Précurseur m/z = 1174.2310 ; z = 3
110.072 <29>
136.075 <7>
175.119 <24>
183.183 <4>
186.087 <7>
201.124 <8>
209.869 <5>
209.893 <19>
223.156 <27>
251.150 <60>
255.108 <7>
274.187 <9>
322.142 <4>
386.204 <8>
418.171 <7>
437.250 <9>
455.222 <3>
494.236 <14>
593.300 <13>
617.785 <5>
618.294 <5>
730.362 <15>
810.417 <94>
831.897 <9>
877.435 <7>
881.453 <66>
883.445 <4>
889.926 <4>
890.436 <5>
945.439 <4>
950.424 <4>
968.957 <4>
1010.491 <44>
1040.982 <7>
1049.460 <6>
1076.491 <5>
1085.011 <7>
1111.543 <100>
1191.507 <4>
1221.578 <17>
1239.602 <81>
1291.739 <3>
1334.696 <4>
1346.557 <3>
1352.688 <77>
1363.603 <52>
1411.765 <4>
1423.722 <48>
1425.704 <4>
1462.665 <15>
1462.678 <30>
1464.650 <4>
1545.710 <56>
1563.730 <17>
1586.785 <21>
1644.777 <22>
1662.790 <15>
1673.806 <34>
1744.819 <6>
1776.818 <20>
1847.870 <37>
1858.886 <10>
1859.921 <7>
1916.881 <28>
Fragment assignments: 175.119 [y1], 274.187 [y2], 437.250 [y3], 810.417 [y6], 881.453 [y7], 1010.491 [y8], 1111.543 [y9], 1239.602 [y10], 1352.688 [y11], 1423.722 [y12], 1586.785 [y13], 1673.806 [y14], 1858.886 [y16], 251.150 [b2], 494.236 [b5], 593.300 [b6], 730.362 [b7], 877.435 [b8], 617.785 [b11^2], 1363.603 [b12], 1462.665 [b13], 1563.730 [b14], 1662.790 [b15], 831.897 [b15^2], 1776.818 [b16], 1847.870 [b17], 1085.011 [b20^2], 1221.578 [y10-H2O], 1545.710 [b14-H2O], 1644.777 [b15-H2O], 1916.881 [b18-H2O], 1076.491 [b20-NH3^2], 223.156 [a2], 186.087 [int. NA], 201.124 [int. VT], 322.142 [int. ASY], 386.204 [int. TVNA], 110.072 [imm. H], 136.075 [imm. Y]
Peptide: HLGADVHFENNEVTVNASYALQTEAPFEYVR
Confidence in the match: near certain, 99%
PTMs: none; Monoisotopic mass: 3519.6695 Da; Precursor mass error: +0.5 ppm; Intensity explained: 88%; Cleavages seen: 23 of 30; Protein: UDP-N-acetylglucosamine 1-carboxyvinyltransferase 1 (murAA, P70965); Species: Bacillus subtilis

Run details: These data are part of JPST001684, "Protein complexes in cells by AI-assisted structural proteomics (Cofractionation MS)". Sample source (organism): Bacillus subtilis subsp. subtilis str. 168. Conditions of this sample: strain: 168. The peptides come from proteins digested with trypsin. Spectra from Q Exactive.